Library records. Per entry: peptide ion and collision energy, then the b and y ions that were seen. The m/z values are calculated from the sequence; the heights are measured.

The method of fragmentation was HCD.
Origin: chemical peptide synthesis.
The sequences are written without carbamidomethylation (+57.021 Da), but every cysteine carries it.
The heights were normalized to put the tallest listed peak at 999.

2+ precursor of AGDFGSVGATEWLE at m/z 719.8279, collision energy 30
148.060  999 [y1]
244.093  154 [b3]
261.145  809 [y2]
447.224  80 [y3]
448.183  90 [b5]
535.215  74 [b6]
634.283  151 [b7]
762.342  84 [b9]
863.389  62 [b10]
992.432  162 [b11]
1178.511  86 [b12]

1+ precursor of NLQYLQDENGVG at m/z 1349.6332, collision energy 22
356.193  49 [b3]
519.256  111 [b4]
590.242  12 [y6]
632.340  228 [b5]
718.300  315 [y7]
760.399  239 [b6]
831.384  240 [y8]
875.426  230 [b7]
994.448  199 [y9]
1004.468  320 [b8]
1118.511  294 [b9]
1122.506  148 [y10]
1175.533  338 [b10]
1235.590  29 [y11]
1274.601  999 [b11]

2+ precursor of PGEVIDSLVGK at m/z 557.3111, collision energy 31
147.113  299 [y1]
155.081  627 [b2]
204.134  557 [y2]
284.124  958 [b3]
303.203  281 [y3]
383.193  783 [b4]
416.287  53 [y4]
496.277  205 [b5]
503.319  306 [y5]
611.304  203 [b6]
618.346  455 [y6]
698.336  116 [b7]
731.430  957 [y7]
811.420  99 [b8]
830.498  477 [y8]
910.488  97 [b9]
959.541  334 [y9]
1016.562  999 [y10]

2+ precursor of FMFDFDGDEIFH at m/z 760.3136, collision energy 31
156.077  848 [y1]
279.116  999 [b2]
303.145  688 [y2]
416.229  192 [y3]
426.185  85 [b3]
541.212  124 [b4]
545.272  130 [y4]
660.299  130 [y5]
717.320  511 [y6]
832.347  586 [y7]
979.416  555 [y8]
1094.443  615 [y9]
1241.511  867 [y10]

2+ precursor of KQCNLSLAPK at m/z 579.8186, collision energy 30
147.113  118 [y1]
244.166  999 [y2]
257.161  55 [b2]
315.203  172 [y3]
366.179  12 [b6^2]
417.191  12 [b3]
428.287  43 [y4]
506.766  74 [b9^2]
515.319  94 [y5]
515.771  61 [y9^2]
628.403  15 [y6]
644.318  52 [b5]
731.350  63 [b6]
742.446  85 [y7]
844.435  129 [b7]
902.476  306 [y8]
915.472  471 [b8]
1012.524  16 [b9]
1030.535  253 [y9]

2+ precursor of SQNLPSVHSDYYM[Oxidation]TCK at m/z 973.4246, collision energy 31
216.098  935 [b2]
307.143  145 [y2]
330.141  999 [b3]
408.191  183 [y3]
443.225  256 [b4]
555.227  40 [y4]
718.290  44 [y5]
752.316  337 [y12^2]
808.858  141 [y13^2]
863.437  55 [b8]
865.879  54 [y14^2]
881.353  60 [y6]
996.380  41 [y7]
1083.412  173 [y8]
1220.471  197 [y9]
1228.559  35 [b11]
1503.624  320 [y12]

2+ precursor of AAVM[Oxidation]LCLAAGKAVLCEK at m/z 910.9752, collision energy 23
147.113  500 [y1]
242.150  382 [b3]
389.185  454 [b4]
436.186  397 [y3]
549.270  579 [y4]
648.339  391 [y5]
693.386  294 [b14^2]
719.376  438 [y6]
790.404  858 [y14^2]
839.938  444 [y15^2]
846.421  823 [b8]
904.492  999 [y8]
917.458  780 [b9]
975.529  769 [y9]
1046.566  546 [y10]
1159.650  635 [y11]
1173.612  423 [b12]
1272.680  594 [b13]
1319.681  697 [y12]

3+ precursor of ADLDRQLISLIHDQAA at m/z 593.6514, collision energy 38
161.092  163 [y2]
187.071  321 [b2]
286.145  13 [b5^2]
289.151  32 [y3]
300.155  36 [b3]
327.664  10 [y6^2]
350.175  115 [b6^2]
384.206  126 [y7^2]
404.178  24 [y4]
406.717  91 [b7^2]
415.182  19 [b4]
463.259  20 [b8^2]
506.775  34 [b9^2]
541.237  576 [y5]
563.317  19 [b10^2]
571.283  301 [b5]
604.835  26 [y11^2]
654.321  176 [y6]
688.388  54 [b12^2]
699.342  957 [b6]
745.902  164 [b13^2]
767.405  114 [y7]
796.941  43 [y14^2]
809.931  87 [b14^2]
812.426  999 [b7]
854.437  397 [y8]
854.455  397 [y15^2]
925.510  135 [b8]
967.521  55 [y9]
1012.542  105 [b9]
1125.626  163 [b10]
1238.710  209 [b11]
1490.796  12 [b13]

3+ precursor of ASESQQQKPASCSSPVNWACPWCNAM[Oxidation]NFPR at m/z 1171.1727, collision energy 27
175.119  39 [y1]
272.172  239 [y2]
419.240  81 [y3]
503.210  59 [b5]
533.283  52 [y4]
606.258  40 [y9^2]
631.268  89 [b6]
654.784  439 [y10^2]
680.318  65 [y5]
734.800  268 [y11^2]
751.356  77 [y6]
759.327  129 [b7]
836.883  65 [b16^2]
863.358  52 [y13^2]
865.398  124 [y7]
887.422  143 [b8]
893.905  95 [b17^2]
920.379  53 [y14^2]
984.474  33 [b9]
986.945  206 [b18^2]
1018.440  131 [y16^2]
1022.463  63 [b19^2]
1025.429  240 [y8]
1055.512  72 [b10]
1102.478  46 [b20^2]
1142.544  37 [b11]
1211.508  100 [y9]
1308.561  999 [y10]
1313.048  61 [y22^2]
1377.096  55 [y23^2]
1389.606  40 [b13]
1468.592  432 [y11]
1476.638  182 [b14]
1539.629  279 [y12]
1672.760  66 [b16]
1725.708  52 [y13]
1786.802  64 [b17]
1839.751  45 [y14]

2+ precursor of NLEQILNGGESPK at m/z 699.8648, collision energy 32
147.113  46 [y1]
228.134  868 [b2]
244.166  316 [y2]
331.198  274 [y3]
357.177  465 [b3]
401.209  5 [y8^2]
457.751  9 [y9^2]
460.240  37 [y4]
485.235  238 [b4]
517.262  89 [y5]
521.780  9 [y10^2]
574.283  368 [y6]
598.320  134 [b5]
688.326  622 [y7]
711.404  13 [b6]
801.410  999 [y8]
825.446  5 [b7]
882.468  5 [b8]
914.494  533 [y9]
1042.553  384 [y10]
1155.564  22 [b11]
1171.595  440 [y11]